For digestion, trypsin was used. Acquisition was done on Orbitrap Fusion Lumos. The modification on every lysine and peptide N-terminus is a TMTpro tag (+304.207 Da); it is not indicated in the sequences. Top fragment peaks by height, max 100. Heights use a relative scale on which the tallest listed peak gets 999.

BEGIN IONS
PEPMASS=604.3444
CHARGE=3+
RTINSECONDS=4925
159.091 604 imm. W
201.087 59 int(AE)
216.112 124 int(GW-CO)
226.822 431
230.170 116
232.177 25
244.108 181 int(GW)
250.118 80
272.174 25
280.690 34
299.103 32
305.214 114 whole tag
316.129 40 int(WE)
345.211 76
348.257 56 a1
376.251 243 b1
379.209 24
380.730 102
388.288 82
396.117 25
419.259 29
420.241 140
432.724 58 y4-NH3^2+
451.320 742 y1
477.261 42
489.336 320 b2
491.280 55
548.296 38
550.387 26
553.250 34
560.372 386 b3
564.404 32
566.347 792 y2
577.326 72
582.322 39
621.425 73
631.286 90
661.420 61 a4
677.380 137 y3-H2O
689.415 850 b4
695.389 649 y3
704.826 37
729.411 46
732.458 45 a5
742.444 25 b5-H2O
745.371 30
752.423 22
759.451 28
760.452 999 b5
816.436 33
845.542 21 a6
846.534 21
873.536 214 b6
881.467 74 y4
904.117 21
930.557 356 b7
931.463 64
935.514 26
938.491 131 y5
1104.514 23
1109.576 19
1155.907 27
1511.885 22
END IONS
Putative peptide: AIAEALGWEDK - 99%
PTMs: only the fixed ones; Monoisotopic mass: 1810.0122 Da; Mass error: -0.5 ppm; Bonds covered: 10 of 10; Measured neutral mass: 1810.011 Da; Order not fixed by the main ion series: none